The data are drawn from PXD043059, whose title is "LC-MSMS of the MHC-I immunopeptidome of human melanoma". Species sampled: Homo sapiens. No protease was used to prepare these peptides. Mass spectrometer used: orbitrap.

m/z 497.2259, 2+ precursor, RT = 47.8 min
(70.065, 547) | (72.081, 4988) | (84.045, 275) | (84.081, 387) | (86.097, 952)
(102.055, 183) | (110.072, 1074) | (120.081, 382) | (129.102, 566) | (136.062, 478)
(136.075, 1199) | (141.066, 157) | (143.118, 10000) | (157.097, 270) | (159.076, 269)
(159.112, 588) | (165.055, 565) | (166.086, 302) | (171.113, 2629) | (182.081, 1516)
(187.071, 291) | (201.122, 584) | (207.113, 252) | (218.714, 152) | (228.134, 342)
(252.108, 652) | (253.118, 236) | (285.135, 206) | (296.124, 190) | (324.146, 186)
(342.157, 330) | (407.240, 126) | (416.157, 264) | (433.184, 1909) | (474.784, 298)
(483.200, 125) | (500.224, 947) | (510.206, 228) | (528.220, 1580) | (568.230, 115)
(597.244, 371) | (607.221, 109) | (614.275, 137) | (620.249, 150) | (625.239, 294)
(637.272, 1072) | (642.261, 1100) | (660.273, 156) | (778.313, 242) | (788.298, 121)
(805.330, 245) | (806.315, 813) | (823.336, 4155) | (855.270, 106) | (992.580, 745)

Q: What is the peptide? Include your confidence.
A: AVGEGFHNY
Certainty: 99%

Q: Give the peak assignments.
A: 72.081 is immonium V | 84.045 is immonium E-H2O | 102.055 is immonium E | 110.072 is immonium H | 120.081 is immonium F | 129.102 is internal VG-CO | 136.075 is immonium Y | 143.118 is a2 | 157.097 is internal VG | 159.076 is internal GE-CO | 171.113 is b2 | 182.081 is y1 | 187.071 is internal GE | 228.134 is b3 | 252.108 is internal HN | 285.135 is internal FH | 296.124 is y2 | 342.157 is internal GFH | 416.157 is y3-NH3 | 433.184 is y3 | 620.249 is y5-NH3 | 637.272 is y5 | 805.330 is y7-H2O | 806.315 is y7-NH3 | 823.336 is y7

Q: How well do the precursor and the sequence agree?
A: Expected m/z 497.2249; deviation +2.1 ppm.

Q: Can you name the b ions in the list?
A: b2 and b3.

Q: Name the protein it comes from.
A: Stearoyl-CoA desaturase (SCD, O00767), residues 292 to 300.